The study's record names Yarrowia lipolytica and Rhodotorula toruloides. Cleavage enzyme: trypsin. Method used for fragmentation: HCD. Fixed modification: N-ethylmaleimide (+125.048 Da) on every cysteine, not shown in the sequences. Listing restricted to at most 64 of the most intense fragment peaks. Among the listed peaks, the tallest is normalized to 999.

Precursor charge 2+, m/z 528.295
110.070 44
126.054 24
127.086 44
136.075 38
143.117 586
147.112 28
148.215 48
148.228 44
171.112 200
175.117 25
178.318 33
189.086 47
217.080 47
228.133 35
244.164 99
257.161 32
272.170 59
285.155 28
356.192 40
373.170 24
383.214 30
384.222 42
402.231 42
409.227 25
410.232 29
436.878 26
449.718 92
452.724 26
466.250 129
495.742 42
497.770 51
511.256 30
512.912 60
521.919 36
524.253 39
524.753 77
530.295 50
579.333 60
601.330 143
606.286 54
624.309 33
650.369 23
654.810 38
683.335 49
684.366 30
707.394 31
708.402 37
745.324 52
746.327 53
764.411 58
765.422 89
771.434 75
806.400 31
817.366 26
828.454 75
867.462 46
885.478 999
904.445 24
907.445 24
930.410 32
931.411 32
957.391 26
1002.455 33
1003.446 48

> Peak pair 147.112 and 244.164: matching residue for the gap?
The two peaks differ by 97.052; this matches proline (P), residue mass 97.053.

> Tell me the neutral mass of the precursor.
Result 1054.575 Da; calc: (m/z − 1.00728) × 2.

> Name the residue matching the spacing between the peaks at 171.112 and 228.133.
The spacing comes out at 57.021. That corresponds to glycine (G), residue mass 57.021.

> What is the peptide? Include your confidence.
{"AVGGGLAQGTPK": "very strong"}

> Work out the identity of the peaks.
147.112 -> y1 +K | 244.164 -> y2 +P | 402.231 -> y4 +GT | 530.295 -> y5 +Q | 601.330 -> y6 +A | 771.434 -> y8 +GL | 828.454 -> y9 +G | 885.478 -> y10 +G | 171.112 -> b2 +AV | 228.133 -> b3 +G | 285.155 -> b4 +G | 384.222 -> y4-H2O | 867.462 -> y10-H2O | 143.117 -> a2 | 257.161 -> a4

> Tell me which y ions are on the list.
y1, y2, y4, y5, y6, y8, y9 and y10.

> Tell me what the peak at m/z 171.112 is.
The signal at m/z 171.112 corresponds to b2, namely the first 2 residues (AV), charge 1+.